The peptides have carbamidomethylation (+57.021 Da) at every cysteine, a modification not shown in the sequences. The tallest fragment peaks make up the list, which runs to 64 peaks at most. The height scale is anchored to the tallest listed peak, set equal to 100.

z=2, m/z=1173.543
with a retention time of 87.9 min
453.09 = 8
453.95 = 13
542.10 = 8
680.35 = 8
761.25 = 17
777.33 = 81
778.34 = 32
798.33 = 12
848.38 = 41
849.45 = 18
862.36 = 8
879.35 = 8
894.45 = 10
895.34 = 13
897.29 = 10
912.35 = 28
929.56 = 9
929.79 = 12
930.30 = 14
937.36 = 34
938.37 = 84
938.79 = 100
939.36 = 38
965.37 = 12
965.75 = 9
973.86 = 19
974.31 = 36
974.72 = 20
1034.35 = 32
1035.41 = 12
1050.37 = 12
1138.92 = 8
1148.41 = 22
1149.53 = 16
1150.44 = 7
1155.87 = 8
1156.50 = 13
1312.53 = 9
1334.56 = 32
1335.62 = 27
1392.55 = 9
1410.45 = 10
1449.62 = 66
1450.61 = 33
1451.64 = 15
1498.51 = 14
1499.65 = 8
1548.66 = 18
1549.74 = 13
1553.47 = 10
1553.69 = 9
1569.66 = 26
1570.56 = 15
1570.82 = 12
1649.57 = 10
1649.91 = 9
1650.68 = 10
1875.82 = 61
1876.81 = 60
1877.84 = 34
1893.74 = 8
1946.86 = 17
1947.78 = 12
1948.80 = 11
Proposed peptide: GNEVAPETVDWNGEAPNLMFR
ID confidence: 99%
Calculated monoisotopic mass: 2345.0746 Da | Bonds covered: 11 of 20 | Residues whose order the peaks leave open: G1-V4, P6-T8, G13-E14, N17-L18, M19-R21
Ion assignments: y16(2+) = 938.79, y6 = 777.33, y12 = 1449.62, y16 = 1875.82, y16+i = 1876.81, y7 = 848.38, y17(2+) = 974.31, y12+i = 1450.61, y6+i = 778.34, y9 = 1034.35, y11 = 1334.56, y11+i = 1335.62, b15 = 1569.66, y10 = 1148.41, y13 = 1548.66, y7+i = 849.45, y17 = 1946.86, y10+i = 1149.53, b15+i = 1570.56, b14 = 1498.51, y13+i = 1549.74, y9+i = 1035.41, b8 = 798.33, y17+i = 1947.78, b9 = 897.29, y14 or b16-NH3 = 1649.57, y16-H2O(2+) = 929.56, b12 = 1312.53, y5 = 680.35, b18 = 1893.74, b9-H2O = 879.35, b14+i = 1499.65

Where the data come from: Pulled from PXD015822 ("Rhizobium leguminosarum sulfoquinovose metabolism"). Species sampled: Rhizobium cf. leguminosarum. Conditions of this sample: material: whole cell lysate; treatment: sulfoquinovose. Digestion of the proteins employed trypsin. MS2 spectra: CID, acquired on LTQ Orbitrap Elite. Low-resolution MS/MS; allow 0.5 m/z on fragment masses.